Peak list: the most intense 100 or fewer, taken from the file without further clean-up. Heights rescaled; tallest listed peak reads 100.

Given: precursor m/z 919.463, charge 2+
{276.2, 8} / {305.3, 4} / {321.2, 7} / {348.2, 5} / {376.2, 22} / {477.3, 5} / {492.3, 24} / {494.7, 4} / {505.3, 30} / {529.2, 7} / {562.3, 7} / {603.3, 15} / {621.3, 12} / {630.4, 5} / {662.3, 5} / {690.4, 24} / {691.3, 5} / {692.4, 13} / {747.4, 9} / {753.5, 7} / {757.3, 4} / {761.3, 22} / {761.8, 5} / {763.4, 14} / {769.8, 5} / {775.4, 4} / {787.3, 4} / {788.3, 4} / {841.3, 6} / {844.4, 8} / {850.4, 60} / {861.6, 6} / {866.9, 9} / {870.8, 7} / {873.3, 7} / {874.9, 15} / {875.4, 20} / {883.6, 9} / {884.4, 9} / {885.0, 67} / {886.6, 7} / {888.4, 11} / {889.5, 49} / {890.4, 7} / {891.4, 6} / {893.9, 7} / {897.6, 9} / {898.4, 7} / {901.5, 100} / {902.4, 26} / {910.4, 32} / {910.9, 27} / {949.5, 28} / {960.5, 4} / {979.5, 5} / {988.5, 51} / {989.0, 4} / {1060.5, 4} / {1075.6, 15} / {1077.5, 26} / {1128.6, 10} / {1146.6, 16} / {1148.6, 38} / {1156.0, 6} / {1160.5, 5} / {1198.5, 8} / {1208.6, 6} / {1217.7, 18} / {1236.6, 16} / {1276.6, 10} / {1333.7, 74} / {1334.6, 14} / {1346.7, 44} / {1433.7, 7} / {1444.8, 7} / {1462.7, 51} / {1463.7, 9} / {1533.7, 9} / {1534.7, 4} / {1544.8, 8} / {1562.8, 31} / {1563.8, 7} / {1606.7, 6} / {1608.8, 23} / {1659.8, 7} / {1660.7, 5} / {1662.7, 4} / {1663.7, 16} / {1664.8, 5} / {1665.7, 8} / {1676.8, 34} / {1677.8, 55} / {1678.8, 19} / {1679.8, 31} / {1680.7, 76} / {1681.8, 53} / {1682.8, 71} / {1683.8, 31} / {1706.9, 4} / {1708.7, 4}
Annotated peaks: y(2) (276.2) | a(1) (348.2) | b(1) (376.2) | a(2) (477.3) | y(4) (492.3) | b(2) (505.3) | b(3) (562.3) | y(5)-H2O (603.3) | y(5) (621.3) | a(4) (662.3) | b(4) (690.4) | b(4) 13C (691.3) | y(6) (692.4) | b(5) (761.3) | y(7) (763.4) | y(8) (850.4) | a(6) (861.6) | b(6) (889.5) | b(6) 13C (890.4) | parent-H2O^2+ (910.4) | y(9) (949.5) | a(7) (960.5) | b(7) (988.5) | y(10)-NH3 (1060.5) | b(8) (1075.6) | y(10) (1077.5) | b(9)-H2O (1128.6) | b(9) (1146.6) | y(11) (1148.6) | b(10) (1217.7) | y(12) (1276.6) | y(13) (1333.7) | y(13) 13C (1334.6) | b(11) (1346.7) | b(12) (1433.7) | y(14)-H2O (1444.8) | y(14) (1462.7) | y(14) 13C (1463.7) | b(13)-H2O (1544.8) | b(13) (1562.8) | b(13) 13C (1563.8) | b(14) (1663.7) | b(14) 13C (1664.8)
Candidates, best first:
  [TMTpro]-AEGQAQVSAAESETR, confident
Chemical formula: C68[13C]7H125N21[15N]2O30; Theoretical neutral mass: 1836.9138 Da; Intensity explained: 48%; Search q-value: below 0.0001; Organism: Streptomyces formicae; Order not fixed by the main ion series: none

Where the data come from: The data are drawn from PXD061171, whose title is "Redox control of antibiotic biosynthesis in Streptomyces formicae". The sample was prepared from Streptomyces formicae. The sample: material: whole-cell biomass; medium: SFM agar; time: 5 days growth. Cleaved with trypsin. Precursors were fragmented using CID; instrument: Orbitrap Eclipse. Fragment m/z values are accurate only to about 0.5.